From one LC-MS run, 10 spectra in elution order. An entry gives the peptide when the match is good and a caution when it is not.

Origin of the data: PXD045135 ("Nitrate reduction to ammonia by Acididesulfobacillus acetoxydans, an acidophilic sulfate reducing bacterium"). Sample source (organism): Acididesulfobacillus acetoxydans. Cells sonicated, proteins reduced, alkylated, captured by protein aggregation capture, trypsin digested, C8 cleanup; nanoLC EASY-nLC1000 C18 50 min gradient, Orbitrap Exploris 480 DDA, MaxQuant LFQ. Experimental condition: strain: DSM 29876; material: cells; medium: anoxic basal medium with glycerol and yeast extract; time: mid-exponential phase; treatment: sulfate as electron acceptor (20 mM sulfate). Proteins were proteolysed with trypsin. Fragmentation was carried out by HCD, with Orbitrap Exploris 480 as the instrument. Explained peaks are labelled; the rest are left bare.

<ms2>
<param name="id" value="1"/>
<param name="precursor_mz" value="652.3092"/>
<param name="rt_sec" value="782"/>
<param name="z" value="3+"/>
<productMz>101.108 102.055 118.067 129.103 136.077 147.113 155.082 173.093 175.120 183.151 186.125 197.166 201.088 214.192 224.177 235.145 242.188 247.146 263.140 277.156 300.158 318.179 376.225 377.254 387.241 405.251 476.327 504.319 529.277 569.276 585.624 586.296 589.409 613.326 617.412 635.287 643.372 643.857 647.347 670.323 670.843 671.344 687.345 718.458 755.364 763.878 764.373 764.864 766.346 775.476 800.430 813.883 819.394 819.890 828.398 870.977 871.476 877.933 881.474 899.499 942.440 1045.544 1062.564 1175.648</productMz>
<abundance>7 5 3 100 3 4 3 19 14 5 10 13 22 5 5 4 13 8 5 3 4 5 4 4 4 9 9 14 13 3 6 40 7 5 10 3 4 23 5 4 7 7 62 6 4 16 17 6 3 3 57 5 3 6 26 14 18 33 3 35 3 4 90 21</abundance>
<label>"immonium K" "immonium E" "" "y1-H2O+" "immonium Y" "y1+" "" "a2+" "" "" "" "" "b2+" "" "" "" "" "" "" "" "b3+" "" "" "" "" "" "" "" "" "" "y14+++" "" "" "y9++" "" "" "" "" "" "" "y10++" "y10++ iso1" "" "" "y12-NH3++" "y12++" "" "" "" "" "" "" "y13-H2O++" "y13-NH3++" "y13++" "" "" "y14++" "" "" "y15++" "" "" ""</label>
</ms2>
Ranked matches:
  AEVEADDRYFQARQEK: 90%
Measured neutral mass: 1953.906 Da
Probably mixed in: KIYVITGPNGGGK (2+), giving b2+ 242.19, y4+ 318.18, b3+ 405.25, b4+ 504.32, y6+ 529.28, y7+ 586.30, y8+ 687.35, b6+ 718.46, b7+ 775.48, y9+ 800.43, y10+ 899.50, y11+ 1062.56, y12+ 1175.65

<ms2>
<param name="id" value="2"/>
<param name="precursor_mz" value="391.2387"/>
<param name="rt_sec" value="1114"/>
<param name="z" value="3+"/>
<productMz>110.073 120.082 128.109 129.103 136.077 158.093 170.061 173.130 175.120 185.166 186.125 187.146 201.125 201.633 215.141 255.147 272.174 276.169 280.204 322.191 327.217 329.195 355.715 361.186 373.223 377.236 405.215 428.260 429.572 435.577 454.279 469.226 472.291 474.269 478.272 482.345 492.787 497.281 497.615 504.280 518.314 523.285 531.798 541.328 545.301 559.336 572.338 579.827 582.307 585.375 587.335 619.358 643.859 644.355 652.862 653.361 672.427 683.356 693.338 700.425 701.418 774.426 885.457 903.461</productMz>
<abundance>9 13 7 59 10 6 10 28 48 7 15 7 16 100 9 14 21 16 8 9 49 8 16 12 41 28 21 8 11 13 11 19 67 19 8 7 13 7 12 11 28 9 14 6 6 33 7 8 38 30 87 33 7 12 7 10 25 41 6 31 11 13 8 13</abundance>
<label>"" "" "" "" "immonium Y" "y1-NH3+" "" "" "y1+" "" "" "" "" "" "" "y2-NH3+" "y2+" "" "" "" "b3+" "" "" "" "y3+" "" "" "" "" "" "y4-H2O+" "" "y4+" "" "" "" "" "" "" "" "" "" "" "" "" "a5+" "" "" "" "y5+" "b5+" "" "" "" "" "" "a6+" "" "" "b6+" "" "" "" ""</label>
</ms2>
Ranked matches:
  RLGPYLVTPR: 99%
Measured neutral mass: 1170.694 Da

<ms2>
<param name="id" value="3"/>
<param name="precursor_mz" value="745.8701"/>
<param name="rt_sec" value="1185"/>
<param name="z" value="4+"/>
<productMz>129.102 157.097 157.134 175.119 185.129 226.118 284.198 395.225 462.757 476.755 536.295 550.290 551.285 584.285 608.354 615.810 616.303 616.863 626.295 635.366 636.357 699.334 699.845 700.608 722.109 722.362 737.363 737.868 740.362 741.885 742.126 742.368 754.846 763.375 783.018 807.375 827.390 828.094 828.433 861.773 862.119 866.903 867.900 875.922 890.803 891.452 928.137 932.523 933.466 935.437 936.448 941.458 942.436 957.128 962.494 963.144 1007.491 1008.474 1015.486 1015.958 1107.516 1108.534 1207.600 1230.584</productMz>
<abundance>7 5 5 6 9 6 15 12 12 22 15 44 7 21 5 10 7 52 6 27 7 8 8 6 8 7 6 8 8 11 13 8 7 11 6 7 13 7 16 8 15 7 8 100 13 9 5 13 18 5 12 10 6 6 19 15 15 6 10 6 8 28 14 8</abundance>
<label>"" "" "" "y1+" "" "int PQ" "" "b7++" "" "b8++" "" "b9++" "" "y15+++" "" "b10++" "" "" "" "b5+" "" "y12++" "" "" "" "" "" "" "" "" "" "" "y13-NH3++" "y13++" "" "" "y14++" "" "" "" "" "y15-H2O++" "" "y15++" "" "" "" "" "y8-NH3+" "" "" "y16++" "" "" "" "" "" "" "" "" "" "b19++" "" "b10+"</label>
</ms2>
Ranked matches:
  LVREHPGYFMPQQFENGANPEAHRR: 90%
Measured neutral mass: 2979.451 Da

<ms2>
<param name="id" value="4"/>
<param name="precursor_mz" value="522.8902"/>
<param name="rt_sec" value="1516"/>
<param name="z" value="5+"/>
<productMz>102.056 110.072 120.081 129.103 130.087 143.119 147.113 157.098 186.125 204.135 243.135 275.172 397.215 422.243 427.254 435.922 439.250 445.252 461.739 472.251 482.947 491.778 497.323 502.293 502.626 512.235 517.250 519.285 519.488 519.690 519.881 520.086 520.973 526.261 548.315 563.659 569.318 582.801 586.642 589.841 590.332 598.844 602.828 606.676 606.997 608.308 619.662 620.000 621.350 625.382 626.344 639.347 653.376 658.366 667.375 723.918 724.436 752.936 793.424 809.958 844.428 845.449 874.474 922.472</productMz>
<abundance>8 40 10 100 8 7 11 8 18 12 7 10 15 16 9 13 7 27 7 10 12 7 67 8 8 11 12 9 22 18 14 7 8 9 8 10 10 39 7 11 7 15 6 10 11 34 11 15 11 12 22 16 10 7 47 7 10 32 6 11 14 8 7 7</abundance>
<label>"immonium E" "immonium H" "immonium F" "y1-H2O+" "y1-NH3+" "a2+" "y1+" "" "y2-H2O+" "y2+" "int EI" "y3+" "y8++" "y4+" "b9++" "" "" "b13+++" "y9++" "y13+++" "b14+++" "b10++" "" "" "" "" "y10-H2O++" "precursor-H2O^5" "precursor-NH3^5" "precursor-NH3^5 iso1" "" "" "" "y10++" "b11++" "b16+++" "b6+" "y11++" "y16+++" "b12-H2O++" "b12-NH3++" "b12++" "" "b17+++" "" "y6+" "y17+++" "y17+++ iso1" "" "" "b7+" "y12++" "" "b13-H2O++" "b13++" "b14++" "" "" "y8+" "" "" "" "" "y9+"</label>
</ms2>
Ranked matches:
  GLRGGQGKVEITHILEEGKGEFAGK: 99%
Measured neutral mass: 2609.415 Da

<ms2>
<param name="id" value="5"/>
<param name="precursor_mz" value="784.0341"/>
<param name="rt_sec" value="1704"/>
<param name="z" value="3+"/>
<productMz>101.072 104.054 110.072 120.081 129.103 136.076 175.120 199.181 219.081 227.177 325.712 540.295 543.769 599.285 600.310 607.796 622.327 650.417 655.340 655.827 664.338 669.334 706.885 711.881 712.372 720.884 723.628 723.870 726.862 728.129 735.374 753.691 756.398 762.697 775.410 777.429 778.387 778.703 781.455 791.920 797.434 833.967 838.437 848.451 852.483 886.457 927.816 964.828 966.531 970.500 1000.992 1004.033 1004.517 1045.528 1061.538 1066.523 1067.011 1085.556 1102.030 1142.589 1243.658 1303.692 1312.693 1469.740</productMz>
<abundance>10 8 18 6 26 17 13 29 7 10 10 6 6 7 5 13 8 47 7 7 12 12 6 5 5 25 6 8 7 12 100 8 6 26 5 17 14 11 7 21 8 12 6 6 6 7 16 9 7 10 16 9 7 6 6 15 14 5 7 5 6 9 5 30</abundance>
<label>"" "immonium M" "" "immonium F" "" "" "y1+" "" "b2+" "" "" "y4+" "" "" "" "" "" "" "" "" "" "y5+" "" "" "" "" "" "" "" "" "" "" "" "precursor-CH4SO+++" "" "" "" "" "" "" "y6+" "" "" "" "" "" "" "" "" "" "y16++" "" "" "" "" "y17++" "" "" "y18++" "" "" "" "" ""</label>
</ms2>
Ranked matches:
  M(ox)AMTESREEETELKEFFAR: 90%
Measured neutral mass: 2349.080 Da
Probably mixed in: LIQGGETKEYLAHLIPEGGYNAMPKLHR (4+), giving b2+ 227.18, y5+ 650.42, y6+ 781.46, y8+ 966.53, b12+ 1303.69, y13+ 1469.74

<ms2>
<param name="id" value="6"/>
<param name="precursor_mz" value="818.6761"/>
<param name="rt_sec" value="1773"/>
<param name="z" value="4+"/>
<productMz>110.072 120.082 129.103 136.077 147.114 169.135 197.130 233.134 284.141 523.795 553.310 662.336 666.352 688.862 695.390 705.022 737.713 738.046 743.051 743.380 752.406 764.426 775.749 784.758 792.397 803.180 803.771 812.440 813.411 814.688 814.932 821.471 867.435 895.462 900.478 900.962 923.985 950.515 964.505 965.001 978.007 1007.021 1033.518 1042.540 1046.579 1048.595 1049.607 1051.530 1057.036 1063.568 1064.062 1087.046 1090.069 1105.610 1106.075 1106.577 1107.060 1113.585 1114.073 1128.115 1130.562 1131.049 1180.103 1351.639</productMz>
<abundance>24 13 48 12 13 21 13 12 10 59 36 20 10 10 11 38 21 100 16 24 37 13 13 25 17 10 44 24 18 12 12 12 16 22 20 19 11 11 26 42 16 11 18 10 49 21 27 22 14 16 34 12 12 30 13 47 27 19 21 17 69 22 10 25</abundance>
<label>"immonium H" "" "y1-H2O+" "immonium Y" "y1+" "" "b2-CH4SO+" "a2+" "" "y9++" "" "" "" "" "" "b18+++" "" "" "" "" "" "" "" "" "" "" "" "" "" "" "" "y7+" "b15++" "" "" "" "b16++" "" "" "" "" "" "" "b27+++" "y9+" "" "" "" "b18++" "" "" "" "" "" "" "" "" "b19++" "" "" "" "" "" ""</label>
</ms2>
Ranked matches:
  M(ox)LSSLDKQMLERVADLHEIPQGAYNIRK: 30%
  MLSSLDKQM(ox)LERVADLHEIPQGAYNIRK: 30%
The site of the modification is ambiguous.
Measured neutral mass: 3270.675 Da

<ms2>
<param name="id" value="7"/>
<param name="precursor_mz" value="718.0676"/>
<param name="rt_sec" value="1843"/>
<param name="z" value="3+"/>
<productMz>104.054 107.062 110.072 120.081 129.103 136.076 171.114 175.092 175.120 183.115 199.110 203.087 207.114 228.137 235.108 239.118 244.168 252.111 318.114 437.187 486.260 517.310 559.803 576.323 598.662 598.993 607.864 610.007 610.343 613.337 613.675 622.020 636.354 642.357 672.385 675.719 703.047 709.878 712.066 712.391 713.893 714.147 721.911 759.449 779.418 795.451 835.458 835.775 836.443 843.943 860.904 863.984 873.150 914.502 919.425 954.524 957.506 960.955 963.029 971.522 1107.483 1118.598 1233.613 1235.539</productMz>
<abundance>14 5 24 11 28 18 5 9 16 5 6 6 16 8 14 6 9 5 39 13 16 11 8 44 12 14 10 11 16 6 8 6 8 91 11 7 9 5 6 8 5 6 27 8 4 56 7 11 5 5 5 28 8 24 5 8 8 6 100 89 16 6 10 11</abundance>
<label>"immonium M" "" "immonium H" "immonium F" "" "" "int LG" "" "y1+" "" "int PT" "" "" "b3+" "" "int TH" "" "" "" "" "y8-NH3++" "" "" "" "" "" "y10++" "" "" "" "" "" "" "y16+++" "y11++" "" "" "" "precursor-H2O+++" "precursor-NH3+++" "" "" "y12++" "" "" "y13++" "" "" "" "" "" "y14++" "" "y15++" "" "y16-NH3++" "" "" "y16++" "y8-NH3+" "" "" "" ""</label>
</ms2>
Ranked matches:
  AGVPTHFVELLGERQMLVR: 90%
Measured neutral mass: 2151.181 Da
Probably mixed in: MADFPDEISLAAR (2+), giving b2+ 203.09, b3+ 318.11, y5+ 517.31, y10+ 1118.60, y11+ 1233.61

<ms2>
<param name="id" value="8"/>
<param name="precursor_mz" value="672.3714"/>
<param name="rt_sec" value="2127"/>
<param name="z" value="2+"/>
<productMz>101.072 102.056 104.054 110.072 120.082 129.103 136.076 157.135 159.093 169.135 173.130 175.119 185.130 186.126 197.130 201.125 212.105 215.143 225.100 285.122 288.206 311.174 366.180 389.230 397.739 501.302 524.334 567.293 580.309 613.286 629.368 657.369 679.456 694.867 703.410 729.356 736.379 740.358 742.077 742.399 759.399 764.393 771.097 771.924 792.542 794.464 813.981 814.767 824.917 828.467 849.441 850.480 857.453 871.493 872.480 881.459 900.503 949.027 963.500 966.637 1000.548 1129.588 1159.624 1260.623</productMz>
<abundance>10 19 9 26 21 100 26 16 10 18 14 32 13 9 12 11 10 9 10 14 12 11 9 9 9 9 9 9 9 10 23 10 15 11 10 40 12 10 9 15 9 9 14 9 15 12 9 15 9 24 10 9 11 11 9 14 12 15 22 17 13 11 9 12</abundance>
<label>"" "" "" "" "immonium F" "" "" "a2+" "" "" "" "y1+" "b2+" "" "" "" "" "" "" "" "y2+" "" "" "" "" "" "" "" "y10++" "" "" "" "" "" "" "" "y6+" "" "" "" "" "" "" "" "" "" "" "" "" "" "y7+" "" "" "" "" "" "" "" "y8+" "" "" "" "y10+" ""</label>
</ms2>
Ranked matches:
  ALPVNLDFADIR: 90%
Measured neutral mass: 1342.728 Da
Probably mixed in: IGKLPIGIPGGVVVKMEGNTVTVQGPK (4+), giving y6+ 629.37, b7+ 679.46, b8+ 792.54, y10+ 1000.55, y11+ 1129.59

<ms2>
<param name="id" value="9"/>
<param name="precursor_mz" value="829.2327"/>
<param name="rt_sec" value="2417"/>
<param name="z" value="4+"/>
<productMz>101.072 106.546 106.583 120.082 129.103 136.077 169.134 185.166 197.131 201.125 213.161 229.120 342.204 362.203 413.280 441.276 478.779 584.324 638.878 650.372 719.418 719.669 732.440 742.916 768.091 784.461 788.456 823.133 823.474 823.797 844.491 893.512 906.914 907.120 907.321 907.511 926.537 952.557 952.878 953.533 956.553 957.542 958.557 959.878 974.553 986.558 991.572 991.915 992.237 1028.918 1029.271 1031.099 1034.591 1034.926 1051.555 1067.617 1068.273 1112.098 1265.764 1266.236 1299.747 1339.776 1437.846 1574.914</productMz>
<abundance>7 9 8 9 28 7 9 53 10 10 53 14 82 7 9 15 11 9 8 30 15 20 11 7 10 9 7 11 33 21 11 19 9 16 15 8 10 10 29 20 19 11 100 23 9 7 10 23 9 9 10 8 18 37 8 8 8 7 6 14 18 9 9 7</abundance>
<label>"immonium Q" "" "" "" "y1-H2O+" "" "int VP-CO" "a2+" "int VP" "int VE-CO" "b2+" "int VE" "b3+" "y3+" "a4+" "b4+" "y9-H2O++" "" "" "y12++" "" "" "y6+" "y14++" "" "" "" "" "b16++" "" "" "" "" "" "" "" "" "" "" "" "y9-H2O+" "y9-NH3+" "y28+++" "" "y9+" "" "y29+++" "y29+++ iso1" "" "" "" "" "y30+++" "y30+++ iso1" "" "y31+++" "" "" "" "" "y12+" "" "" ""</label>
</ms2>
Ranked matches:
  IVEVPVGEALIGRVVNALGQPIDGKGEIKTNK: 90%
Measured neutral mass: 3312.902 Da

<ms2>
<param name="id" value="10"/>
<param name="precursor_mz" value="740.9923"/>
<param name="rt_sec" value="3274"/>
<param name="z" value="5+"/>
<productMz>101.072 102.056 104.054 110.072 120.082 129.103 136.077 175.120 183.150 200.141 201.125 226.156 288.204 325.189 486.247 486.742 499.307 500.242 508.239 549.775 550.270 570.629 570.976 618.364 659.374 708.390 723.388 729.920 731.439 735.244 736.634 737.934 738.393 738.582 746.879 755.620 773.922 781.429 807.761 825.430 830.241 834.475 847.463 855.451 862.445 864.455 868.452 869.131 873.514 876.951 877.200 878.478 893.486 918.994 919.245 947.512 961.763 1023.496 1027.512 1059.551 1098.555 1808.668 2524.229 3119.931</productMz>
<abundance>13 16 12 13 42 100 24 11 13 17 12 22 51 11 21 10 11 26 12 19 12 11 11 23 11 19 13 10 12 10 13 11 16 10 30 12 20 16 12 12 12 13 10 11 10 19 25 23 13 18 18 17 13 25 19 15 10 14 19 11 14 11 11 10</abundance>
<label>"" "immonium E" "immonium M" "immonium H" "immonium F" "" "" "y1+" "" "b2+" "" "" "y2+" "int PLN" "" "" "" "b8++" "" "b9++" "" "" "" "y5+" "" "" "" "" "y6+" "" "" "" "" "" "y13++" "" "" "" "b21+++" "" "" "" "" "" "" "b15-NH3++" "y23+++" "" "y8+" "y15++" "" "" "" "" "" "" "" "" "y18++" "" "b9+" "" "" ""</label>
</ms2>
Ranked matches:
  AKFEEAWHVPLNPKPGFM(ox)IPDMFEAAISKDLR: 85%
Measured neutral mass: 3699.925 Da